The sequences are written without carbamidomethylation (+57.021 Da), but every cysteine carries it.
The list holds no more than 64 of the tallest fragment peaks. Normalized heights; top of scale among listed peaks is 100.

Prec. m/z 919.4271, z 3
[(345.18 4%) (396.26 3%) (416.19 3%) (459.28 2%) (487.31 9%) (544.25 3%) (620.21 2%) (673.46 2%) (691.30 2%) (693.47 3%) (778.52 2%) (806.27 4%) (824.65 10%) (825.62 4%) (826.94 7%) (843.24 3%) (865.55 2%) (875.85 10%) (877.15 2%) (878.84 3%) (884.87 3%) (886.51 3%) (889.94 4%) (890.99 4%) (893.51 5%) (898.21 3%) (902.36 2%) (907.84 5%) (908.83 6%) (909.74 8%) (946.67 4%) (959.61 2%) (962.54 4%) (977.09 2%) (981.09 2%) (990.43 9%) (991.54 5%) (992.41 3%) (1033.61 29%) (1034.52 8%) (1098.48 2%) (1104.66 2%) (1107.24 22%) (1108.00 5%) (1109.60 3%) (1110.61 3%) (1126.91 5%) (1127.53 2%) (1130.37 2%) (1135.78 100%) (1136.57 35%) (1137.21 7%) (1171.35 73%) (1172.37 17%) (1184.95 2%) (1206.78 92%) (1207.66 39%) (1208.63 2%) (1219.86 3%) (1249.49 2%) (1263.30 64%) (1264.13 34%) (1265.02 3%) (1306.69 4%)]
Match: ACIAAGFSSIMFDGSHLPFDENIEK, probability 99%
Calculated monoisotopic mass: 2755.2622 Da
Error: -1.0 ppm
Bonds covered: 11 of 24
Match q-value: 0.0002
Precursor neutral mass: 2755.259 Da
Order taken from the database: A1-C2, I10-M11, F12-D13, G14-H16, L17-K25
Peak labels: 345.18 b3; 416.19 b4; 487.31 b5; 544.25 b6; 673.46 b7-H2O; 691.30 b7; 693.47 y12++; 778.52 b8; 824.65 y14++; 826.94 b16++; 865.55 b9; 946.67 y16++; 990.43 y17++; 1033.61 y18++; 1104.66 y9; 1107.24 y19++; 1109.60 b11; 1135.78 y20++; 1171.35 y21++; 1206.78 y22++; 1263.30 y23++

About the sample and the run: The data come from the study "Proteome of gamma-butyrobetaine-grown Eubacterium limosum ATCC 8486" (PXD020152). Sample organism: Eubacterium limosum. Experimental condition: strain: ATCC 8486; genome: CP019962.1; material: cells; treatment: gamma-butyrobetaine as growth substrate; dose: 50 mM; medium: defined anaerobic low salt medium. Protein cleavage by trypsin. Measurements were performed with Orbitrap Fusion as the instrument. Fragments were measured at unit resolution, so match them within 0.5 m/z.